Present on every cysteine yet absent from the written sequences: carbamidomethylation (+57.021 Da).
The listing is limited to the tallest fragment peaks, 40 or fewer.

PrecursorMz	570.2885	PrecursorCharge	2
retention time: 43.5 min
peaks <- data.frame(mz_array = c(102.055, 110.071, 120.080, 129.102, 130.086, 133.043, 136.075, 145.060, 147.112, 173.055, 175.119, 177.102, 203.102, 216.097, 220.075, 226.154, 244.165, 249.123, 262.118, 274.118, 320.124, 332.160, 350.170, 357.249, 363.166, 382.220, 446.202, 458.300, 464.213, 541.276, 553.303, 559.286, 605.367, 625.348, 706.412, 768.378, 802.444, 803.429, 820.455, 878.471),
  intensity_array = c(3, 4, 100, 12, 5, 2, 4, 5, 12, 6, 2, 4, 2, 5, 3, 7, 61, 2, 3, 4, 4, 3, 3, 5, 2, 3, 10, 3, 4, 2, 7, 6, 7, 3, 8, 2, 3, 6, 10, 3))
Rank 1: DGFNTFTIPK
Confidence: confident, 99%
Modifications: none
Chemical formula: C53H78N12O16
Theoretical neutral mass: 1138.5659 Da
Intensity explained: 81%
Cleavages seen: 8 of 9
Measured neutral mass: 1138.562 Da
Order taken from the database: D1-G2
Explained peaks:
147.112,y1
244.165,y2
357.249,y3
458.300,y4
605.367,y5
706.412,y6
820.455,y7
173.055,b2
320.124,b3
129.102,y1-H2O
130.086,y1-NH3
226.154,y2-H2O
802.444,y7-H2O
803.429,y7-NH3
145.060,a2
216.097,int NT
249.123,int TF
262.118,int FN
332.160,int TFT-H2O
350.170,int TFT
363.166,int FNT
464.213,int NTFT
120.080,immonium F

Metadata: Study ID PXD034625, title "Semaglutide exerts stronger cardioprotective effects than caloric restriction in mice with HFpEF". Sample source (organism): Mus musculus. Recorded for this sample: material: blood plasma. Cleaved with trypsin. Acquired with HCD fragmentation.